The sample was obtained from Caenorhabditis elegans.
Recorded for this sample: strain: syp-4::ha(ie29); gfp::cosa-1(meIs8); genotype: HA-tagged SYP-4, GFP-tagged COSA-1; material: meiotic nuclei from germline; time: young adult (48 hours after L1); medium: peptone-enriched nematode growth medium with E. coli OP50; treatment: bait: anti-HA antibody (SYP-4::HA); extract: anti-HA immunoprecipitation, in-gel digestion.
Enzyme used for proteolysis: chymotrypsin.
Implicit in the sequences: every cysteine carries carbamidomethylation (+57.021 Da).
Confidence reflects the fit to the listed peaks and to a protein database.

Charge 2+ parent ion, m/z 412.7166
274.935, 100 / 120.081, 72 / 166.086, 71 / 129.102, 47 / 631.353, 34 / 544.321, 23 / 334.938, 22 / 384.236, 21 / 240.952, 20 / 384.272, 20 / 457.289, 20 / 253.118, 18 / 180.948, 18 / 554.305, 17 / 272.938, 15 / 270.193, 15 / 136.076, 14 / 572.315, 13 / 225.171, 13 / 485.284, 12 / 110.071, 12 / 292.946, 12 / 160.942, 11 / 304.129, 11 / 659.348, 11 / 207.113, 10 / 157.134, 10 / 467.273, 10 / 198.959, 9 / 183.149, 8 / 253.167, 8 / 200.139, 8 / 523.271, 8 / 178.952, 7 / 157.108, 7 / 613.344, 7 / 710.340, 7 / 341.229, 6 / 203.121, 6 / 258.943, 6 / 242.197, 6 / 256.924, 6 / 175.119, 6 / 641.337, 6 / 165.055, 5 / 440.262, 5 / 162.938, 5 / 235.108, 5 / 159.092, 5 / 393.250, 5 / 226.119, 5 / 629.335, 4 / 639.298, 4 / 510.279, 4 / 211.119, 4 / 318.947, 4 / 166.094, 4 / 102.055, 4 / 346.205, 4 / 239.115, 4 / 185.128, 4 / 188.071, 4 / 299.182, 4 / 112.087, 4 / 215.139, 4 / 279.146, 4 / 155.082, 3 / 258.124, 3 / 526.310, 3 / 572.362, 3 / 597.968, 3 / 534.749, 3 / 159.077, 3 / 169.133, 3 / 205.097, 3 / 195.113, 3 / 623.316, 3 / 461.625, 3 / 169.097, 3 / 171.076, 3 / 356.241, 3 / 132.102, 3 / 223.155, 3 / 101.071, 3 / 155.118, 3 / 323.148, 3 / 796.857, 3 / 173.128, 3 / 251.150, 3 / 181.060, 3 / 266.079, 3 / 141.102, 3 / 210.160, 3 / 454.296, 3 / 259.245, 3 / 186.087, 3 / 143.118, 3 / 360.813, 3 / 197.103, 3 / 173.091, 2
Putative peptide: RINTSSF (confidence 98%)
Mods: none | Elemental formula: C35H57N11O12 | Error: -0.2 ppm | Source protein: Serine/threonine-protein phosphatase 2A regulatory subunit sur-6 (sur-6, G5EDR3) | Protein's organism: Caenorhabditis elegans | Measured neutral mass: 823.419 Da | Order not shown by the fragments: R1-I2
Matched peaks: 166.086 y1; 253.118 y2; 270.193 b2; 384.236 b3; 485.284 b4; 572.315 b5; 659.348 b6; 235.108 y2-H2O; 253.167 b2-NH3; 467.273 b4-H2O; 554.305 b5-H2O; 641.337 b6-H2O; 242.197 a2; 356.241 a3; 457.289 a4; 544.321 a5; 631.353 a6; 112.087 immonium R-NH3; 120.081 immonium F